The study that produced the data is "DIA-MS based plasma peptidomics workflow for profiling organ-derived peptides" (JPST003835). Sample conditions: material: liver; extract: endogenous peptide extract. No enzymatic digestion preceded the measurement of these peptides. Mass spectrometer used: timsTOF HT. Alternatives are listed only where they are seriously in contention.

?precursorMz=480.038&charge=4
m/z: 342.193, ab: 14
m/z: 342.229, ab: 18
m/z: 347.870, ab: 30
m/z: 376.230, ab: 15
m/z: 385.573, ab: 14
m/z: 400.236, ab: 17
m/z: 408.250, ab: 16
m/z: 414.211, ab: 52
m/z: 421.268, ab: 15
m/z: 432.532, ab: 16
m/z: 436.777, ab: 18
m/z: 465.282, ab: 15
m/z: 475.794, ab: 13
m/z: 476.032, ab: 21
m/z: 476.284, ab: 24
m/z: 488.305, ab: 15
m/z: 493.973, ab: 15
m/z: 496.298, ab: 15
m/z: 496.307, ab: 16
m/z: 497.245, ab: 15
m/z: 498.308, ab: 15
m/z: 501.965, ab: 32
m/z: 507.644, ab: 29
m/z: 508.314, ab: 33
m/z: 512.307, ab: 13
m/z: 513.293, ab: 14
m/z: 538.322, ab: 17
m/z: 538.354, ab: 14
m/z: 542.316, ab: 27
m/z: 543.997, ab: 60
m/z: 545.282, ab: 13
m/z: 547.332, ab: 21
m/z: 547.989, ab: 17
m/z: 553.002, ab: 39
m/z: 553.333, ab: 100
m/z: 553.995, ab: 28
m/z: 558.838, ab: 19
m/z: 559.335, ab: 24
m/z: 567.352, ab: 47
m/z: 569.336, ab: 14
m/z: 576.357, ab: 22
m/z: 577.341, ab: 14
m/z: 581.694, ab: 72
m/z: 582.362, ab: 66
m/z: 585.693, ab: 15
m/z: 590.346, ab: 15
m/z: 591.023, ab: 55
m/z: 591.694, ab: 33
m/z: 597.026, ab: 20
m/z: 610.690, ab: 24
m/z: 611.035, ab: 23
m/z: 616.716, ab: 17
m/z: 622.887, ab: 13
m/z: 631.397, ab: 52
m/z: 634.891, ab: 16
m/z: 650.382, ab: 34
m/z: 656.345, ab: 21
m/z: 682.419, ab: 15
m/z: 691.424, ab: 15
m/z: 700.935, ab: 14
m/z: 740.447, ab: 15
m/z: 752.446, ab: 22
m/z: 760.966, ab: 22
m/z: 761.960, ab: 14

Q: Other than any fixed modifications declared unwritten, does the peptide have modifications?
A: Nope.

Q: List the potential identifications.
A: AARDNKKTRIIPRHLQ (prob. 0.98)

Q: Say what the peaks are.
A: 347.870: b(9)+++ | 414.211: b(4) | 421.268: y(10)+++ | 507.644: b(13)+++ | 508.314: y(8)-NH3++ | 553.333: b(14)+++ | 558.838: y(9)-NH3++ | 559.335: y(9)-NH3++ isotope | 567.352: y(9)++ | 569.336: b(10)-NH3++ | 591.023: b(15)+++ | 622.887: y(10)-NH3++ | 631.397: y(10)++ | 650.382: y(5) | 656.345: b(6) | 752.446: b(13)-NH3++ | 760.966: b(13)++

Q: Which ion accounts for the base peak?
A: m/z 553.333 is b(14)+++: the first 14 residues (AARDNKKTRIIPRH), charge 3+.

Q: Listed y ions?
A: y5, y9 and y10.

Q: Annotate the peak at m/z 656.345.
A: For m/z 656.345, the assignment is b(6): the first 6 residues (AARDNK), charge 1+.